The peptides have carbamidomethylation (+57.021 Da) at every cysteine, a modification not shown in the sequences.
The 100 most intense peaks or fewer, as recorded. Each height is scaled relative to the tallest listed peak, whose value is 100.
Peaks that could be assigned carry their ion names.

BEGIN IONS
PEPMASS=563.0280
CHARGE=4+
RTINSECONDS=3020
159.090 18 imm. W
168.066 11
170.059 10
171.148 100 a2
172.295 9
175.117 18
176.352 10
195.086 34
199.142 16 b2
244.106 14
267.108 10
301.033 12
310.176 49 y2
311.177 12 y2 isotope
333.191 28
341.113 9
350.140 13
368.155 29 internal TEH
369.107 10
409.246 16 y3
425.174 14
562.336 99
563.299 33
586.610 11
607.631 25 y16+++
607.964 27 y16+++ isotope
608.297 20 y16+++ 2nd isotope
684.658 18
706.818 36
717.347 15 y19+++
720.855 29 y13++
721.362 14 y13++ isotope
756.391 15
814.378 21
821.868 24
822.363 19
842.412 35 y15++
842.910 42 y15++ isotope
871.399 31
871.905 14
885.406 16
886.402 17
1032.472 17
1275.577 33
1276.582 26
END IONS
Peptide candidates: {"VVTEHGWFAARPSGTEDVYK": "highly likely"}
Modifications: none
Molecular formula: C102H149N27O31
Monoisotopic mass: 2248.0913 Da
Precursor mass error: -3.7 ppm
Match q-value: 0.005
From protein: Phosphoglucomutase (pgm, A0A0K2GD12)
Protein's organism: Nitrospira moscoviensis
Order not fixed by the main ion series: T3-E4, G6-W7, F8-D17, Y19-K20

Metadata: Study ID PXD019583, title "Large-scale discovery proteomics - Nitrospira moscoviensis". The sample was sourced from Nitrospira moscoviensis. Experimental condition: run type: fraction series; strain: M-1; genome: NZ_CP011801.1; material: cells; medium: NOB mineral salts medium with nitrite; setting: membrane bioreactor, steady state; extract: soluble protein fraction, high pH reversed-phase fractionated; fraction: high pH fraction 6. Digestion: trypsin. Instrument used: Q Exactive.